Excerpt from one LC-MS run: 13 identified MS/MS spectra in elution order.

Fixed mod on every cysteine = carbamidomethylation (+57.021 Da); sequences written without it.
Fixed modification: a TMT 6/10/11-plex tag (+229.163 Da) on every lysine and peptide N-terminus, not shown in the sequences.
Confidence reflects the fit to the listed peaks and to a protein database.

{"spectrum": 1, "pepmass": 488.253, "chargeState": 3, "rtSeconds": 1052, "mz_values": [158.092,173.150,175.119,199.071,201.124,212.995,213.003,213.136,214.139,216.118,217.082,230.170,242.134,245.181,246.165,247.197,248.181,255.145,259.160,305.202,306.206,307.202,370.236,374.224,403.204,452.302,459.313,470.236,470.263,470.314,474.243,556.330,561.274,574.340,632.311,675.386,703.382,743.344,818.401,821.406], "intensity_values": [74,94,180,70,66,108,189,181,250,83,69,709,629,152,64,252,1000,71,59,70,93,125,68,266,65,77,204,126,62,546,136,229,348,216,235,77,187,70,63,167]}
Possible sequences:
* SGISEQASANNR (confident, 99%)
Theoretical neutral mass: 1461.7375 Da
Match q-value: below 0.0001
Protein match: Carboxyl-terminal-processing protease (Synpcc7942_0712, Q31QC5)
Taxon: Synechococcus elongatus
Peak identities: 230.170 [cleaved tag], 561.274 [y5], 374.224 [b2], 632.311 [y6], 556.330 [b4-H2O], 574.340 [b4], 459.313 [a3], 703.382 [b5], 175.119 [y1], 474.243 [y4], 675.386 [a5], 158.092 [y1-NH3], 743.344 [y7-NH3], 403.204 [y3]

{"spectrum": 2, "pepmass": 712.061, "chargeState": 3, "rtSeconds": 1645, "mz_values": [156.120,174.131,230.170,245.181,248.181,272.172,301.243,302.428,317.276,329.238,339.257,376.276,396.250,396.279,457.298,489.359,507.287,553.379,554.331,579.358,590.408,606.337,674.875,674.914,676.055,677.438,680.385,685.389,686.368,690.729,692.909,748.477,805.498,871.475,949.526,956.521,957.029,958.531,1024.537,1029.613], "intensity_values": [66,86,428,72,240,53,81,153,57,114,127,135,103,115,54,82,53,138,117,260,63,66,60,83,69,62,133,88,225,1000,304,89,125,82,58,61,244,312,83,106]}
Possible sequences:
* VQNDAGARPTM[Oxidation]ASTLK (confident, 99%)
Theoretical neutral mass: 2133.1618 Da
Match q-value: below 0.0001
Protein match: Uncharacterized protein (Synpcc7942_1434, Q31NA5)
Taxon: Synechococcus elongatus
Peak identities: 690.729 [precursor-CH4SO³⁺], 230.170 [cleaved tag], 686.368 [b4], 376.276 [y1], 680.385 [y11-H2O²⁺], 329.238 [b1], 1029.613 [y8-CH4SO], 748.477 [y5], 1024.537 [b8-NH3], 489.359 [y2], 301.243 [a1], 245.181 [y2²⁺], 590.408 [y3], 677.438 [y4], 457.298 [b2]

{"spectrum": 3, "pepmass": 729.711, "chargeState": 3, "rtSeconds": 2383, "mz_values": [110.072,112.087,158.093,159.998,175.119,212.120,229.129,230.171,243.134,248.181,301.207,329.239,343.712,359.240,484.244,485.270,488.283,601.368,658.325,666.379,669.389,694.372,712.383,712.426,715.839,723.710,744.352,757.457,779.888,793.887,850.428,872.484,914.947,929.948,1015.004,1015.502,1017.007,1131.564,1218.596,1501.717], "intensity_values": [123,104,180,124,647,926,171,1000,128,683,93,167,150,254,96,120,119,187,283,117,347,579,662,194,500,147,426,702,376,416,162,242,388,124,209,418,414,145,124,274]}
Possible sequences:
* VNSRPGESGSDDGVIELAR (confident, 99%)
Theoretical neutral mass: 2186.1130 Da
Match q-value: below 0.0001
Peak identities: 230.171 [cleaved tag], 757.457 [y7], 175.119 [y1], 715.839 [b12²⁺], 744.352 [b13²⁺], 793.887 [b14²⁺], 914.947 [b16²⁺], 669.389 [b4-NH3], 658.325 [b11²⁺], 1501.717 [y15], 359.240 [y3], 872.484 [y8], 601.368 [y5], 158.093 [y1-NH3], 229.129 [y2-NH3], 329.239 [b1], 850.428 [b15²⁺], 343.712 [b4²⁺], 723.710 [precursor-H2O³⁺], 1131.564 [y11], 243.134 [internal IE], 1218.596 [y12], 929.948 [y18²⁺], 485.270 [b7²⁺], 488.283 [y4], 112.087 [Imm-R-NH3]

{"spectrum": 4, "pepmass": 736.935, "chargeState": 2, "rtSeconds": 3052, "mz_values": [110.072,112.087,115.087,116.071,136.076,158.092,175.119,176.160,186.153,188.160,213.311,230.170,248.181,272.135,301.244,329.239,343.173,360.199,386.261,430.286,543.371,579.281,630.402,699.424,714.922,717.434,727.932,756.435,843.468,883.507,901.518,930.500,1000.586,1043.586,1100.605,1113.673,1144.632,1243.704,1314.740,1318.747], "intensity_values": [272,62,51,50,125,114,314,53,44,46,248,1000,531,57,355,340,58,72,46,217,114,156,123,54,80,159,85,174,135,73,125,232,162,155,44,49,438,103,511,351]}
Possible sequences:
* VTLSSPSVIAGGR (confident, 99%)
Theoretical neutral mass: 1471.8561 Da
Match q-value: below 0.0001
Peak identities: 230.170 [cleaved tag], 1144.632 [y12], 301.244 [a1], 329.239 [b1], 175.119 [y1], 930.500 [y10], 430.286 [b2], 756.435 [y8], 1000.586 [b8], 717.434 [b5], 1043.586 [y11], 843.468 [y9], 901.518 [b7], 630.402 [b4], 543.371 [b3], 158.092 [y1-NH3], 727.932 [precursor-H2O²⁺], 883.507 [b7-H2O], 360.199 [y4], 112.087 [Imm-R-NH3], 343.173 [y4-NH3], 272.135 [y3-NH3], 699.424 [b5-H2O], 1113.673 [b9]

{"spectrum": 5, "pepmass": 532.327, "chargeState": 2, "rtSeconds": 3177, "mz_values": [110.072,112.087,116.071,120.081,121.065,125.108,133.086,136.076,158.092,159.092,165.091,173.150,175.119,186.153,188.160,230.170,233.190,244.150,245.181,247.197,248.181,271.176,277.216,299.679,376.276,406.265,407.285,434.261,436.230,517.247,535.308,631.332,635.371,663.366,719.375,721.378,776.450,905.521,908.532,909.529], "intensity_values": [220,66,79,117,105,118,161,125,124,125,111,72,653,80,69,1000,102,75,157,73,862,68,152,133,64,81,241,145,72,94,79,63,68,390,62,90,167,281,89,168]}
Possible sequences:
* GFTQLLR (confident, 99%)
Theoretical neutral mass: 1062.6389 Da
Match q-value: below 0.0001
Protein match: 33 kDa chaperonin (hslO, Q31QS8)
Taxon: Synechococcus elongatus
Peak identities: 230.170 [cleaved tag], 175.119 [y1], 663.366 [b4], 776.450 [b5], 434.261 [b2], 158.092 [y1-NH3], 120.081 [Imm-F], 406.265 [a2], 535.308 [b3], 271.176 [y2-NH3], 635.371 [a4], 112.087 [Imm-R-NH3]

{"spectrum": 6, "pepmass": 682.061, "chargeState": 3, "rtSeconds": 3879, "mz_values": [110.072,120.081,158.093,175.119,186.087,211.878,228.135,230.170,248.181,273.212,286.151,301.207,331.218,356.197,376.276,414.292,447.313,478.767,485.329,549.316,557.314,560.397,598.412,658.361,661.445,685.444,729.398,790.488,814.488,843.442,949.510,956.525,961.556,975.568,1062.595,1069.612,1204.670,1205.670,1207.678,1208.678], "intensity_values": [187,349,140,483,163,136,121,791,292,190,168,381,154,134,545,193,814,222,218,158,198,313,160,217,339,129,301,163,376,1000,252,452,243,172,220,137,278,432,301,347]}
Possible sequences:
* TPETANLINAETLAK (confident, 99%)
Theoretical neutral mass: 2043.1618 Da
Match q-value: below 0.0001
Protein match: D-3-phosphoglycerate dehydrogenase (Synpcc7942_1501, Q31N38)
Taxon: Synechococcus elongatus
Peak identities: 843.442 [b6], 447.313 [y2], 230.170 [cleaved tag], 376.276 [y1], 956.525 [b7], 661.445 [y4], 560.397 [y3], 729.398 [b5], 658.361 [b4], 557.314 [b3], 975.568 [y7], 186.087 [internal AN], 790.488 [y5], 331.218 [b1], 158.093 [internal AN-CO], 1069.612 [b8], 228.135 [internal NL]
Likely also present: AIALSEFVQR [z=2] - 175.119 [y1], 414.292 [b2], 485.329 [b3], 549.316 [y4], 598.412 [b4], 685.444 [b5], 814.488 [b6], 949.510 [y8], 961.556 [b7], 1062.595 [y9]

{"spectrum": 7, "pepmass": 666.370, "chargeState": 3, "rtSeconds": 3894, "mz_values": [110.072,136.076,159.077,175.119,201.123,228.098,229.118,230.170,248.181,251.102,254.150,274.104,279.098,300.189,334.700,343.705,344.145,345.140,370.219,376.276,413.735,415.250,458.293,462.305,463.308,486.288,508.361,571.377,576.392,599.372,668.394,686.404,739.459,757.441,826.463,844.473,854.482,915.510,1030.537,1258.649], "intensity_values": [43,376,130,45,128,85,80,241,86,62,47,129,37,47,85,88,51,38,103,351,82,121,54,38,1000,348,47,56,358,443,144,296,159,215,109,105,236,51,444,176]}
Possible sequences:
* GQALSASADIDYLSK (confident, 99%)
Theoretical neutral mass: 1996.0883 Da
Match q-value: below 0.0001
Protein match: Phycobilisome rod-core linker polypeptide (Synpcc7942_2030, Q31LK9)
Taxon: Synechococcus elongatus
Peak identities: 463.308 [y2], 1030.537 [b9], 599.372 [b4], 136.076 [Imm-Y], 576.392 [y3], 376.276 [y1], 486.288 [b3], 686.404 [b5], 230.170 [cleaved tag], 854.482 [y5], 757.441 [b6], 1258.649 [b11], 739.459 [y4], 668.394 [b5-H2O], 159.077 [internal SA], 274.104 [internal SAD], 201.123 [internal LS], 415.250 [b2], 826.463 [b7-H2O], 844.473 [b7], 229.118 [internal DI], 251.102 [internal DY-CO], 571.377 [a4], 458.293 [a3], 344.145 [internal DID], 915.510 [b8], 345.140 [internal ASAD], 279.098 [internal DY]

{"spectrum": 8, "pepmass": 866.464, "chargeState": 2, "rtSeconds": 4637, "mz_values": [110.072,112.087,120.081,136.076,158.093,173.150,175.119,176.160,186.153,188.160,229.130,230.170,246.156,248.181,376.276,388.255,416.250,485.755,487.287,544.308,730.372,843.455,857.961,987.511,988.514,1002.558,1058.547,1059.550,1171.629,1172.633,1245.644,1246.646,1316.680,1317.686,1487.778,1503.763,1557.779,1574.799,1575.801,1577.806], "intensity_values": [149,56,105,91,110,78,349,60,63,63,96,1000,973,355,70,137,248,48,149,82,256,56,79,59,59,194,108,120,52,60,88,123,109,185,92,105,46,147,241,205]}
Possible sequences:
* WAGADLSGALLSDAR (confident, 99%)
Theoretical neutral mass: 1730.9154 Da
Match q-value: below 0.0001
Protein match: Pentapeptide repeat (Synpcc7942_0415, Q31R72)
Taxon: Synechococcus elongatus
Peak identities: 230.170 [cleaved tag], 246.156 [y2], 175.119 [y1], 730.372 [b5], 416.250 [b1], 1002.558 [y10], 487.287 [b2], 388.255 [a1], 1246.646 [y13 M+1], 1059.550 [b9 M+1], 158.093 [y1-NH3], 1316.680 [y14], 1058.547 [b9], 229.130 [y2-NH3], 1245.644 [y13], 544.308 [b3], 1172.633 [b10 M+1], 988.514 [b8 M+1], 987.511 [b8], 112.087 [Imm-R-NH3], 843.455 [b6], 1171.629 [b10]

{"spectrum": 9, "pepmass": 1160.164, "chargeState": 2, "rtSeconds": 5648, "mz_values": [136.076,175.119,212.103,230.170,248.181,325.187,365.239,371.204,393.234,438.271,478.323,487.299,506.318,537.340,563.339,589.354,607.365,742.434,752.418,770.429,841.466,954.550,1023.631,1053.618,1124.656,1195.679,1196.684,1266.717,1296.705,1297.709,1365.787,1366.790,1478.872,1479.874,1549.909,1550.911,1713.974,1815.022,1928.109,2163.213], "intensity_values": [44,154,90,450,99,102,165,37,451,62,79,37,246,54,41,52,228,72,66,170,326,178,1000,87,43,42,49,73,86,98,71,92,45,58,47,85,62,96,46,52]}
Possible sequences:
* YITYAIVAGDPNILVVNVR (confident, 99%)
Theoretical neutral mass: 2318.3201 Da
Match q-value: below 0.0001
Protein match: Phycobiliprotein ApcE (apcE, P28035)
Taxon: Synechococcus sp.
Peak identities: 1023.631 [y9], 393.234 [b1], 230.170 [cleaved tag], 841.466 [b5], 506.318 [b2], 607.365 [b3], 954.550 [b6], 770.429 [b4], 365.239 [a1], 175.119 [y1], 325.187 [internal PNI], 1297.709 [b10 M+1], 1815.022 [b15-H2O], 1366.790 [y13 M+1], 212.103 [internal PN], 1053.618 [b7], 1296.705 [b10], 1550.911 [y15 M+1], 478.323 [a2], 1266.717 [y12], 742.434 [a4], 1365.787 [y13], 752.418 [b4-H2O], 438.271 [internal PNIL], 1479.874 [y14 M+1], 537.340 [internal PNILV], 589.354 [b3-H2O], 1196.684 [y11 M+1], 1549.909 [y15], 1478.872 [y14], 136.076 [Imm-Y], 1124.656 [b8], 1195.679 [y11], 371.204 [y3-NH3], 487.299 [y4]

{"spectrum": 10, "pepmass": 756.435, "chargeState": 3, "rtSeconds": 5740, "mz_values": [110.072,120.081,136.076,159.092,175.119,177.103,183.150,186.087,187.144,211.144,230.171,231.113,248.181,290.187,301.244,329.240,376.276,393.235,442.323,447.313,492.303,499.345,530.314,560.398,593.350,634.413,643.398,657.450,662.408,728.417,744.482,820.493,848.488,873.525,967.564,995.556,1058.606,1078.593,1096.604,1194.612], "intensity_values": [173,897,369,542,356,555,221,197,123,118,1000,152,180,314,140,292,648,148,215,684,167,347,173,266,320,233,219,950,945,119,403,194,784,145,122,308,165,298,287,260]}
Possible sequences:
* VIGYWFTIGQESPLAK (confident, 99%)
Theoretical neutral mass: 2266.2767 Da
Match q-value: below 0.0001
Peak identities: 230.171 [cleaved tag], 657.450 [y4], 662.408 [b4], 120.081 [Imm-F], 848.488 [b5], 447.313 [y2], 376.276 [y1], 159.092 [Imm-W], 744.482 [y5], 136.076 [Imm-Y], 499.345 [b3], 995.556 [b6], 1078.593 [b7-H2O], 329.240 [b1], 1096.604 [b7], 560.398 [y3], 634.413 [a4], 183.150 [internal PL-CO], 442.323 [b2], 186.087 [internal GQ], 820.493 [a5], 1058.606 [y8], 873.525 [y6], 301.244 [a1], 967.564 [a6], 211.144 [internal PL]

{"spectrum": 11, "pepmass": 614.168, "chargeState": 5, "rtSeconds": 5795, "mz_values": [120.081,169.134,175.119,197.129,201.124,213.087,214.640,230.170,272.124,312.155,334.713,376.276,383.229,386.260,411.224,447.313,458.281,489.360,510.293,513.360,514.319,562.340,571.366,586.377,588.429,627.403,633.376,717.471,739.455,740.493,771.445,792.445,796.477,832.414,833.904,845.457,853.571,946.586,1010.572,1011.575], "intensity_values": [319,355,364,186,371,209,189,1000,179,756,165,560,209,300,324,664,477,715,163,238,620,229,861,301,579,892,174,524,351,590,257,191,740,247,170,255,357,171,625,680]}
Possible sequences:
* GVQLLLPVDVVVADKFAPDANAK (probable, 90%)
Theoretical neutral mass: 3065.8097 Da
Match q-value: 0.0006
Peak identities: 230.170 [cleaved tag], 627.403 [b4], 312.155 [internal PVD], 447.313 [y2], 514.319 [b3], 740.493 [b5], 376.276 [y1], 853.571 [b6], 411.224 [internal PVDV], 120.081 [Imm-F], 386.260 [b2], 510.293 [internal PVDVV]
Likely also present: LDLPAGVDIEVKL [z=3] - 458.281 [b2], 489.360 [y2], 571.366 [b3], 588.429 [y3], 717.471 [y4], 739.455 [b5], 796.477 [b6], 1010.572 [b8]

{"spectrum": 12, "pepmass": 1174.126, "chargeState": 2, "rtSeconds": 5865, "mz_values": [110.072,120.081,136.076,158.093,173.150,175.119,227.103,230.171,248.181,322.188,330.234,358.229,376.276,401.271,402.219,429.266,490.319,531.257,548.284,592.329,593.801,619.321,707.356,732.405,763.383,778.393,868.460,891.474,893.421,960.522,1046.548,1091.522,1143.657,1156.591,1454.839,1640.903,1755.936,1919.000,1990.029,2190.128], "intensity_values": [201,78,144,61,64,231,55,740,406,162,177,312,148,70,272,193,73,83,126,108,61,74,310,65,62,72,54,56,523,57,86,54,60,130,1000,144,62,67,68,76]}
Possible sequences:
* QAYDADPTLANLLLAPEFR (confident, 99%)
Theoretical neutral mass: 2346.2423 Da
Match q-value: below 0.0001
Peak identities: 1454.839 [y13], 230.171 [cleaved tag], 893.421 [b6], 358.229 [b1], 707.356 [b4], 175.119 [y1], 429.266 [b2], 330.234 [a1], 322.188 [y2], 1640.903 [y15], 136.076 [Imm-Y], 548.284 [y4], 592.329 [b3], 531.257 [y4-NH3], 120.081 [Imm-F], 619.321 [y5], 778.393 [b5], 401.271 [a2], 1990.029 [y18], 1919.000 [y17], 732.405 [y6], 1755.936 [y16], 158.093 [y1-NH3], 1143.657 [y10], 227.103 [internal PE], 1091.522 [b8]

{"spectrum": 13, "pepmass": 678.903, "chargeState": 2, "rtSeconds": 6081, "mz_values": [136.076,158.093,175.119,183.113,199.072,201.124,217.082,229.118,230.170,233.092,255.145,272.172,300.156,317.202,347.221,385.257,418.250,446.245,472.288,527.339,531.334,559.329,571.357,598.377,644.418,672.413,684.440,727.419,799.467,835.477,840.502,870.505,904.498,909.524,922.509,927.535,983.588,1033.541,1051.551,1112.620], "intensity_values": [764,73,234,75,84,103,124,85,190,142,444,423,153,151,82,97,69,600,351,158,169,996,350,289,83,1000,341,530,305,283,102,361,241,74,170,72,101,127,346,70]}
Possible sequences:
* SPLAELSANLL (probable, 90%)
Theoretical neutral mass: 1355.7863 Da
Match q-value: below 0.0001
Peak identities: 727.419 [b5], 598.377 [b4], 230.170 [cleaved tag], 527.339 [b3], 317.202 [b1], 840.502 [b6], 909.524 [b7-H2O], 927.535 [b7], 1112.620 [b9]
Likely also present: SEIIYSEIADLVSIPR [z=3] - 175.119 [y1], 272.172 [y2], 385.257 [y3], 446.245 [b2], 472.288 [y4], 559.329 [b3], 571.357 [y5], 672.413 [b4], 684.440 [y6], 799.467 [y7], 835.477 [b5], 870.505 [y8], 922.509 [b6], 983.588 [y9], 1051.551 [b7]

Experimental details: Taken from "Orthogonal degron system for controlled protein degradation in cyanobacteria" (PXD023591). The specimen is from Synechococcus elongatus PCC 7942 = FACHB-805. Sample conditions: strain: PCC 7942; method: TMT labelling, nanoLC-MS/MS Q Exactive HF-X, HCD DDA; mixed conditions: uninduced, 2 h induced, 4 h induced degron system (3 replicates each). Digestion was done with trypsin.